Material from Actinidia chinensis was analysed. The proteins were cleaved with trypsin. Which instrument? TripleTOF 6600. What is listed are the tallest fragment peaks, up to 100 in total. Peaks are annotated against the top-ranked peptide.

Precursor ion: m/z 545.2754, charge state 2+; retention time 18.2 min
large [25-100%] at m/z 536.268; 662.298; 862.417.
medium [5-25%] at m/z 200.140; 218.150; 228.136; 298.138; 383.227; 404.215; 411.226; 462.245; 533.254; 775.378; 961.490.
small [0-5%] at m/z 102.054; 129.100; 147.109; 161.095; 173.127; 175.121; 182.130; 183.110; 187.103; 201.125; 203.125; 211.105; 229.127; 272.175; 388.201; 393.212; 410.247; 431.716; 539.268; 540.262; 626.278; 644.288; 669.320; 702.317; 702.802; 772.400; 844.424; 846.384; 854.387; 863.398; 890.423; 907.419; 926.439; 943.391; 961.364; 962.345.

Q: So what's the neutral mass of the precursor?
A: 1088.536 Da, which is the difference m/z − 1.00728 multiplied by 2.

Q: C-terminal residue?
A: Residue: lysine (K).

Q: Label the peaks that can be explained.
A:
imm E 102.054
a2 200.140
y2-NH3 201.125
b2-NH3 211.105
y2 218.150
b2 228.136
b3-NH3 298.138
y7++ 388.201
y4 404.215
b4-H2O 410.247
b4-NH3 411.226
y8++ 431.716
y5 533.254
precursor-H2O++ 536.268
b5-NH3 540.262
y6-H2O 644.288
y6 662.298
b6-NH3 669.320
y7 775.378
b8-H2O 854.387
y8 862.417
y9 961.490

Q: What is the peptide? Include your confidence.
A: QVSIEEGEAK - very strong

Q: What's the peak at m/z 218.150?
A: m/z 218.150: y2, the last 2 residues (AK), charge 1+.

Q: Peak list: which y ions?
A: y2, y4, y5, y6, y7, y8 and y9.

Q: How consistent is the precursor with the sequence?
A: +1.2 ppm, based on a calculated m/z of 545.2748.

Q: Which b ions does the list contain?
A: b2.